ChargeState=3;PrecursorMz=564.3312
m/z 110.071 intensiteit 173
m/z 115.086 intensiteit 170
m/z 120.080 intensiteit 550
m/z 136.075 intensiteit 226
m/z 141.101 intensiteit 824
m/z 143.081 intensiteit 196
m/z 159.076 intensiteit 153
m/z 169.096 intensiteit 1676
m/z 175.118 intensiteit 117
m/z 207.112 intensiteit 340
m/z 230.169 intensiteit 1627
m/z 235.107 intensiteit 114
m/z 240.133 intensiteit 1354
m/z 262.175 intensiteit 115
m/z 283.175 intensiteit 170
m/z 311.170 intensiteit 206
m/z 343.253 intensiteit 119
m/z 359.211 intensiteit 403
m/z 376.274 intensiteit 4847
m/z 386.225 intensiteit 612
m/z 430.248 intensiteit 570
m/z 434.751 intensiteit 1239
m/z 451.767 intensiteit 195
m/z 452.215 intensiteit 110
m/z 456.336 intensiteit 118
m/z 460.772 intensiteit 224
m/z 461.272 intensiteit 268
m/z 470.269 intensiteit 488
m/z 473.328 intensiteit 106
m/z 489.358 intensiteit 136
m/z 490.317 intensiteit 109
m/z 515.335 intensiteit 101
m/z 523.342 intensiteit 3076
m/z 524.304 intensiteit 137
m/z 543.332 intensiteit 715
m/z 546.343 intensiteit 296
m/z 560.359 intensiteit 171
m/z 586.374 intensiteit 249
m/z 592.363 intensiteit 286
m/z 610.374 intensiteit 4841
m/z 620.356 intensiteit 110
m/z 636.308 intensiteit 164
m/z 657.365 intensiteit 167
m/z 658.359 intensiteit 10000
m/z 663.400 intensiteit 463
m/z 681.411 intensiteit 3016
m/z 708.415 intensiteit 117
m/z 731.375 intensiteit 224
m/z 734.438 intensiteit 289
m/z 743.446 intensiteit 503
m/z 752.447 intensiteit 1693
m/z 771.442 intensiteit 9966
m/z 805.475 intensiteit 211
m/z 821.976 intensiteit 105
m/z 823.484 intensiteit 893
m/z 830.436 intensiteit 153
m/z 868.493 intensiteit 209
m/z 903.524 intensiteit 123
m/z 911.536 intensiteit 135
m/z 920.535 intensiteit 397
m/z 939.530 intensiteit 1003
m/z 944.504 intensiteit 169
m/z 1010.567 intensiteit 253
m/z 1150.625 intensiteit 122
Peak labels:
- 376.274: y1+ +K(+229.16)
- 523.342: y2+ +F
- 262.175: y2++
- 610.374: y3+ +S
- 681.411: y4+ +A
- 752.447: y5+ +A
- 823.484: y6+ +A
- 920.535: y7+ +P
- 460.772: y7++
- 359.211: b1+ +(+229.16)-E
- 430.248: b2+ +A
- 543.332: b3+ +L
- 658.359: b4+ +D
- 771.442: b5+ +L
- 868.493: b6+ +P
- 939.530: b7+ +A
- 1010.567: b8+ +A
- 592.363: y3-H2O+
- 663.400: y4-H2O+
- 734.438: y5-H2O+
- 805.475: y6-H2O+
- 451.767: y7-H2O++
- 1150.625: b10-H2O+
- 515.335: a3+
- 743.446: a5+
- 911.536: a7+
- 115.086: AA-CO internal
- 141.101: PA-CO internal
- 143.081: AA internal
- 159.076: AS internal
- 169.096: PA internal
- 207.112: SF-CO internal
- 235.107: SF internal
- 240.133: PAA internal
- 311.170: PAAA internal
- 120.080: immonium F
- 230.169: intact tag
Candidates, best first:
#1 (+229.16)-EALDLPAAASFK(+229.16)	0.99
Modified residues: a TMT 6/10/11-plex tag on the N-terminus and a TMT 6/10/11-plex tag on K12 | Calculated mass: 1689.9707 Da | Error: +0.6 ppm | Intensity explained: 89% | Organism: Felis catus | Observed mass: 1689.972 Da

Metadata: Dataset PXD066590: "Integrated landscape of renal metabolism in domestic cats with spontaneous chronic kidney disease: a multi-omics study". The sample was taken from Felis catus. Sample details: material: kidney cortex. Enzymatic digestion was performed using trypsin. Data acquired on Orbitrap Fusion Lumos.